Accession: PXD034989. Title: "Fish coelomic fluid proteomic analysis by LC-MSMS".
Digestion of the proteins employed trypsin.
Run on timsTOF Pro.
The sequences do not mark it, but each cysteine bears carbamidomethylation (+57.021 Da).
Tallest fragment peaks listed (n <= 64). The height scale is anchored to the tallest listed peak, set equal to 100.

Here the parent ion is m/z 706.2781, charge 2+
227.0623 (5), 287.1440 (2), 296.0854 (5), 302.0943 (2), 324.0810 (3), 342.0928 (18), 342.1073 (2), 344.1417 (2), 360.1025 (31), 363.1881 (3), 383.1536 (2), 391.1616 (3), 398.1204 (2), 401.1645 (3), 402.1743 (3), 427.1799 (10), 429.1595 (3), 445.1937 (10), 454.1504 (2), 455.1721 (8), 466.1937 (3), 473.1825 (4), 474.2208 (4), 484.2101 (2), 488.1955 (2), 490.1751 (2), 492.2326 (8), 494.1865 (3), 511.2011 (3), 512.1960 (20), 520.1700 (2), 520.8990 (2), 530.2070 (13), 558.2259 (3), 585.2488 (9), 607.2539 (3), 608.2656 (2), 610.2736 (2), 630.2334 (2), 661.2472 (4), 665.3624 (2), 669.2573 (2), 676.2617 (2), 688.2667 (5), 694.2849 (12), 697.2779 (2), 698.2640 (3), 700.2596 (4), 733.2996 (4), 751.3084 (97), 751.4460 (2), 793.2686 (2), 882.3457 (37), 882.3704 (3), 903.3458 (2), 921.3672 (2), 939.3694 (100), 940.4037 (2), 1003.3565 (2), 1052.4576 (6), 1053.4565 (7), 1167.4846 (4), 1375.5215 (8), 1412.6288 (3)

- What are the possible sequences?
  EDDLGMGSDEESK [0.99]

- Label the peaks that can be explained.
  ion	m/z
y9	939.3694
y7	751.3084
y8	882.3457
b3	360.1025
b5-H2O	512.1960
b3-H2O	342.0928
b5	530.2070
y6	694.2849
a4	445.1937
y4	492.2326
b4-H2O	455.1721
y10 isotope	1053.4565
y10	1052.4576
b2-H2O	227.0623
b6	661.2472
y4-H2O	474.2208
b4	473.1825
y7-H2O	733.2996
y11	1167.4846
b7-H2O	700.2596
y3	363.1881
DDLG internal	401.1645
y5	607.2539
y9-H2O	921.3672
precursor-H2O++	697.2779
DDL internal	344.1417

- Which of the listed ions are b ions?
  b3, b4, b5 and b6.

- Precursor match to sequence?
  Expected m/z 706.2801; deviation -2.8 ppm.

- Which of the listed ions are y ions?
  y3, y4, y5, y6, y7, y8, y9, y10 and y11.